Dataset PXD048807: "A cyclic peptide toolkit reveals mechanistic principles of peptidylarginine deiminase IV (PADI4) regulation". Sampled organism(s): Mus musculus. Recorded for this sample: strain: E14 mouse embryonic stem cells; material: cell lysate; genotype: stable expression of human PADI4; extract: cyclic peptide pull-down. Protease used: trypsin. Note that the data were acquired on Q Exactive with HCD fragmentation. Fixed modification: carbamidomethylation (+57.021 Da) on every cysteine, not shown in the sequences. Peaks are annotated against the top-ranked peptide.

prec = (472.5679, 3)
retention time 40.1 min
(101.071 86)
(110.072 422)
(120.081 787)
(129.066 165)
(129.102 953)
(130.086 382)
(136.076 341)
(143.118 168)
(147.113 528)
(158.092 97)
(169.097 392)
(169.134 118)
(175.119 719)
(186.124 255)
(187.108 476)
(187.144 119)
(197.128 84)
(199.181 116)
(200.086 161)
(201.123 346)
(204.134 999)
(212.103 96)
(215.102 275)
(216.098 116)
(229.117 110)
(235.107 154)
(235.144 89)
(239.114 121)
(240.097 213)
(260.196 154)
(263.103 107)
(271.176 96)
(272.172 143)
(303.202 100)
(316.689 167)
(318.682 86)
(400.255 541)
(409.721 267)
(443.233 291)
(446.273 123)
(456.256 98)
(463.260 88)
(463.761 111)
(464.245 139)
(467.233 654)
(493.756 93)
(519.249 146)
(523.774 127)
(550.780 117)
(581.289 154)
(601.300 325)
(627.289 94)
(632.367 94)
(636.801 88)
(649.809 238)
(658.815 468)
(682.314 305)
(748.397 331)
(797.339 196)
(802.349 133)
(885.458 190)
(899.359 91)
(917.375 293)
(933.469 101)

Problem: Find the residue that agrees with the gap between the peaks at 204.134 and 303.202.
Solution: A residue mass of 99.068, that of valine (V), matches the observed gap of 99.068.

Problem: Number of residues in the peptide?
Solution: 14 residues long.

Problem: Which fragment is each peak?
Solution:
147.113: y1
204.134: y2
303.202: y3
400.255: y4
748.397: y8
885.458: y9
443.233: y9++
493.756: y10++
550.780: y11++
601.300: y12++
658.815: y13++
215.102: b2
129.102: y1-H2O
130.086: y1-NH3
186.124: y2-H2O
649.809: y13-H2O++
187.108: a2
169.134: internal PV-CO
197.128: internal PV
216.098: internal TN
239.114: internal TH
110.072: immonium H
120.081: immonium F

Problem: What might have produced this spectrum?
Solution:
* VDTNTHGSGFPVGK (99%)

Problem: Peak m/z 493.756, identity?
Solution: The peak at m/z 493.756 belongs to y10++, i.e. the last 10 residues (THGSGFPVGK), charge 2+.